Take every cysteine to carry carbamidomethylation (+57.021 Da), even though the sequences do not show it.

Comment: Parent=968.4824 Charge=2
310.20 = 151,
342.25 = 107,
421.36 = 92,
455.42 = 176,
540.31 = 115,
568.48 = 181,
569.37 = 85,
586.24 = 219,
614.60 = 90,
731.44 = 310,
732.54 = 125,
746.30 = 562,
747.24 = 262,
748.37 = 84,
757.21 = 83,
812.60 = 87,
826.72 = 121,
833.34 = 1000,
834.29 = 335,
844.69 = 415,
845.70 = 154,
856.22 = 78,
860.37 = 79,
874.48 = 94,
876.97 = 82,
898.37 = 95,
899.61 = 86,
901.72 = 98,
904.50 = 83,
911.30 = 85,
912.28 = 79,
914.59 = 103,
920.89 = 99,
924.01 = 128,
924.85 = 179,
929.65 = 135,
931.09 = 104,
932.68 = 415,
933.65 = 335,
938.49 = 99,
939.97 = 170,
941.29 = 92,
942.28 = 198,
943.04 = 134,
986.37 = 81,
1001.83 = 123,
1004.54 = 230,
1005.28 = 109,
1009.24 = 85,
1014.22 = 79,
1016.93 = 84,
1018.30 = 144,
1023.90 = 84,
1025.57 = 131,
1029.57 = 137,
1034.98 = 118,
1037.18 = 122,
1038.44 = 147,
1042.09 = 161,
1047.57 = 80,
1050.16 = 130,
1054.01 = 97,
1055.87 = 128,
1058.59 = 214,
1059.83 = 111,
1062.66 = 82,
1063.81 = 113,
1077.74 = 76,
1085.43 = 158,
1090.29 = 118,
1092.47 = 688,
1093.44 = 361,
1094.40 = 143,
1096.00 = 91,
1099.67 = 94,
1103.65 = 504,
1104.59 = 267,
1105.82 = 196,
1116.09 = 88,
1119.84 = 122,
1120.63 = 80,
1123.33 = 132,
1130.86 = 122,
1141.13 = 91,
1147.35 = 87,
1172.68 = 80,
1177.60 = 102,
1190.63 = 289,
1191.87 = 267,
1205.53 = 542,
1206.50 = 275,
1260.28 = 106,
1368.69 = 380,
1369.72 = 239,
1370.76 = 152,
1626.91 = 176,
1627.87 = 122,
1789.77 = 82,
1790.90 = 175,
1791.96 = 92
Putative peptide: LLDLLYLCVSCFEYK, very strong, 99%
PTMs: only the fixed ones; Monoisotopic mass: 1934.9522 Da; Mass error: -1.0 ppm; Intensity explained: 49%; Protein match: Dedicator of cytokinesis protein 7 (DOCK7, Q96N67); Observed mass: 1934.950 Da; Stretches of unproven order: L1-D3, F12-E13
Annotated peaks:
m/z 310.20: y2 +YK
m/z 586.24: y4 +FE
m/z 746.30: y5 +C
m/z 833.34: y6 +S
m/z 1092.47: y8 +CV
m/z 1205.53: y9 +L
m/z 1368.69: y10 +Y
m/z 342.25: b3 +LLD
m/z 455.42: b4 +L
m/z 568.48: b5 +L
m/z 731.44: b6 +Y
m/z 844.69: b7 +L
m/z 1004.54: b8 +C
m/z 1103.65: b9 +V
m/z 1190.63: b10 +S
m/z 1626.91: b13 +CFE
m/z 1789.77: b14 +Y
m/z 1172.68: b10-H2O
m/z 540.31: a5
m/z 569.37: b5 13C
m/z 732.54: b6 13C
m/z 747.24: y5 13C
m/z 834.29: y6 13C
m/z 845.70: b7 13C
m/z 1093.44: y8 13C
m/z 1104.59: b9 13C
m/z 1206.50: y9 13C
m/z 1369.72: y10 13C
m/z 1627.87: b13 13C

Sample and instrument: Source species: Homo sapiens. For digestion, trypsin was used. Instrument = LTQ Orbitrap Elite; fragmentation = CID. Fragment m/z values are accurate only to about 0.5.